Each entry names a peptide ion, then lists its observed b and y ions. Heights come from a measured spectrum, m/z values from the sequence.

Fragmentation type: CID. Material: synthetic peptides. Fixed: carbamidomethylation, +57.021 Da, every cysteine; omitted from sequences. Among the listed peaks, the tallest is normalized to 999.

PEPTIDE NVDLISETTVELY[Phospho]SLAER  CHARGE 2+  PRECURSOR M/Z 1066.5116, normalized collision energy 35
#1 304.162/30 = y2
#2 329.146/140 = b3
#3 375.199/250 = y3
#4 442.230/230 = b4
#5 488.283/40 = y4
#6 555.314/200 = b5
#7 575.315/420 = y5
#8 580.273/20 = y9 2+
#9 630.797/30 = y10 2+
#10 642.346/90 = b6
#11 681.321/20 = y11 2+
#12 745.842/40 = y12 2+
#13 771.388/100 = b7
#14 789.358/20 = y13 2+
#15 818.344/719 = y6
#16 845.900/50 = y14 2+
#17 872.436/210 = b8
#18 902.442/100 = y15 2+
#19 931.428/959 = y7
#20 959.956/70 = y16 2+
#21 973.484/180 = b9
#22 1009.490/130 = y17 2+
#23 1072.552/50 = b10
#24 1159.539/480 = y9
#25 1201.595/170 = b11
#26 1260.587/529 = y10
#27 1314.679/150 = b12
#28 1361.635/659 = y11
#29 1490.677/200 = y12
#30 1557.708/170 = b13
#31 1577.709/999 = y13
#32 1644.740/80 = b14
#33 1690.794/200 = y14
#34 1757.824/120 = b15
#35 1803.878/50 = y15
#36 1828.862/160 = b16
#37 1957.904/60 = b17

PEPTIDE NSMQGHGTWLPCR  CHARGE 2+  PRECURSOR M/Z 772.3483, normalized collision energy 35
#1 328.134/120 = b6 2+
#2 333.123/60 = b3
#3 335.150/20 = y2
#4 407.169/40 = b8 2+
#5 416.710/80 = y6 2+
#6 432.202/979 = y3
#7 461.181/40 = b4
#8 500.209/20 = b9 2+
#9 513.751/180 = y8 2+
#10 518.203/80 = b5
#11 542.261/60 = y9 2+
#12 545.286/440 = y4
#13 556.751/40 = b10 2+
#14 606.291/160 = y10 2+
#15 655.262/340 = b6
#16 671.811/360 = y11 2+
#17 685.292/40 = b12 2+
#18 712.283/180 = b7
#19 715.327/260 = y12 2+
#20 731.366/380 = y5
#21 813.331/140 = b8
#22 832.413/220 = y6
#23 889.435/779 = y7
#24 999.410/260 = b9
#25 1026.494/300 = y8
#26 1083.515/579 = y9
#27 1112.494/999 = b10
#28 1211.574/180 = y10
#29 1342.614/40 = y11
#30 1369.578/80 = b12

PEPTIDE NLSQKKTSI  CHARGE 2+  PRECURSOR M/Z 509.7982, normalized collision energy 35
#1 219.134/122 = y2
#2 228.134/347 = b2
#3 315.166/41 = b3
#4 320.182/41 = y3
#5 396.235/734 = y7 2+
#6 400.735/82 = b7 2+
#7 443.225/61 = b4
#8 444.251/306 = b8 2+
#9 448.277/204 = y4
#10 452.777/938 = y8 2+
#11 571.320/20 = b5
#12 576.372/163 = y5
#13 699.415/204 = b6
#14 704.430/163 = y6
#15 791.462/999 = y7
#16 800.462/122 = b7

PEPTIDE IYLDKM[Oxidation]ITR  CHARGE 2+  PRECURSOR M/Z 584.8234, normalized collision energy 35
#1 175.119/50 = y1
#2 276.167/70 = y2
#3 277.155/470 = b2
#4 332.694/120 = y5 2+
#5 389.251/120 = y3
#6 390.239/180 = b3
#7 447.244/879 = b7 2+
#8 497.768/10 = b8 2+
#9 505.266/170 = b4
#10 528.281/999 = y8 2+
#11 536.286/270 = y4
#12 633.361/30 = b5
#13 664.381/450 = y5
#14 779.408/529 = y6
#15 780.396/180 = b6
#16 892.492/689 = y7
#17 893.480/280 = b7
#18 994.528/50 = b8
#19 1055.555/50 = y8

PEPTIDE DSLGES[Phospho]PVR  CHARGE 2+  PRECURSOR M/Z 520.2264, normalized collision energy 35
#1 175.119/180 = y1
#2 203.066/70 = b2
#3 274.187/20 = y2
#4 316.150/90 = b3
#5 334.144/10 = y5 2+
#6 362.655/60 = y6 2+
#7 371.240/130 = y3
#8 373.172/140 = b4
#9 419.197/819 = y7 2+
#10 462.713/719 = y8 2+
#11 502.214/609 = b5
#12 538.238/290 = y4
#13 667.281/150 = y5
#14 669.213/10 = b6
#15 724.303/999 = y6
#16 766.266/10 = b7
#17 837.387/130 = y7
#18 865.334/140 = b8

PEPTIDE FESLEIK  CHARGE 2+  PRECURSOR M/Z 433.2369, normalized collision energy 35
#1 147.113/20 = y1
#2 260.197/160 = y2
#3 277.118/460 = b2
#4 364.150/40 = b3
#5 389.239/30 = y3
#6 502.324/50 = y4
#7 589.356/999 = y5
#8 606.277/50 = b5
#9 718.398/90 = y6
#10 719.361/50 = b6

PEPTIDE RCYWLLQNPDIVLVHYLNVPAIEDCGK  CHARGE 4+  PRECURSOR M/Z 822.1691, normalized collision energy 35
#1 364.165/20 = y3
#2 390.187/20 = b5 2+
#3 445.208/350 = y8 2+
#4 446.729/60 = b6 2+
#5 479.192/20 = y4
#6 480.202/20 = b3
#7 494.742/20 = y9 2+
#8 510.758/70 = b7 2+
#9 567.779/120 = b8 2+
#10 608.234/90 = y5
#11 609.654/30 = y16 3+
#12 616.306/30 = b9 2+
#13 666.282/80 = b4
#14 673.819/30 = b10 2+
#15 685.691/30 = y18 3+
#16 689.837/30 = y12 2+
#17 691.024/30 = b16 3+
#18 718.042/180 = y19 3+
#19 721.319/140 = y6
#20 728.719/40 = b17 3+
#21 730.361/70 = b11 2+
#22 756.056/70 = y20 3+
#23 758.367/40 = y13 2+
#24 766.733/180 = b18 3+
#25 779.366/250 = b5
#26 779.895/130 = b12 2+
#27 792.356/130 = y7
#28 798.742/120 = y21 3+
#29 799.756/999 = b19 3+
#30 807.901/120 = y14 2+
#31 836.437/40 = b13 2+
#32 855.786/20 = b21 3+
#33 864.443/70 = y15 2+
#34 874.132/30 = y23 3+
#35 885.972/60 = b14 2+
#36 889.408/919 = y8
#37 892.450/130 = b6
#38 893.481/100 = b22 3+
#39 913.977/100 = y16 2+
#40 936.158/20 = y24 3+
#41 936.495/40 = b23 3+
#42 954.501/50 = b15 2+
#43 970.519/50 = y17 2+
#44 974.837/20 = b24 3+
#45 988.477/30 = y9
#46 990.513/10 = y25 3+
#47 1020.508/90 = b7
#48 1028.033/50 = y18 2+
#49 1036.033/90 = b16 2+
#50 1047.188/20 = b26 3+
#51 1076.559/539 = y19 2+
#52 1092.575/100 = b17 2+
#53 1102.520/60 = y10
#54 1133.580/240 = y20 2+
#55 1134.551/310 = b8
#56 1149.596/629 = b18 2+
#57 1197.610/70 = y21 2+
#58 1199.130/749 = b19 2+
#59 1254.152/20 = y22 2+
#60 1283.175/20 = b21 2+

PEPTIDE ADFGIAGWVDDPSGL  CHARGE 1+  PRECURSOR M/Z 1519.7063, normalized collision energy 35
#1 488.235/10 = y5
#2 504.245/20 = b5
#3 575.282/70 = b6
#4 603.262/20 = y6
#5 632.304/110 = b7
#6 702.330/90 = y7
#7 818.383/480 = b8
#8 888.410/140 = y8
#9 917.452/509 = b9
#10 945.431/340 = y9
#11 1016.468/290 = y10
#12 1032.479/190 = b10
#13 1129.552/230 = y11
#14 1147.505/999 = b11
#15 1186.574/130 = y12
#16 1244.558/30 = b12
#17 1331.590/240 = b13
#18 1333.642/160 = y13
#19 1388.612/260 = b14

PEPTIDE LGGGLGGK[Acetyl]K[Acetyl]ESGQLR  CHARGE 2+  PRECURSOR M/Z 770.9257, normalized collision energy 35
#1 285.156/70 = b4
#2 288.203/90 = y2
#3 341.698/40 = b8 2+
#4 398.240/110 = b5
#5 416.262/60 = y3
#6 426.751/60 = b9 2+
#7 455.261/60 = b6
#8 473.283/280 = y4
#9 512.283/30 = b7
#10 515.288/20 = y8 2+
#11 543.799/20 = y9 2+
#12 560.315/559 = y5
#13 563.299/20 = b12 2+
#14 572.309/50 = y10 2+
#15 628.852/150 = y11 2+
#16 657.362/140 = y12 2+
#17 682.388/150 = b8
#18 685.873/340 = y13 2+
#19 689.358/549 = y6
#20 714.384/210 = y14 2+
#21 852.494/150 = b9
#22 859.463/669 = y7
#23 981.536/230 = b10
#24 1029.569/170 = y8
#25 1068.568/120 = b11
#26 1086.590/470 = y9
#27 1125.590/60 = b12
#28 1143.612/999 = y10
#29 1253.648/100 = b13
#30 1256.696/20 = y11
#31 1366.733/160 = b14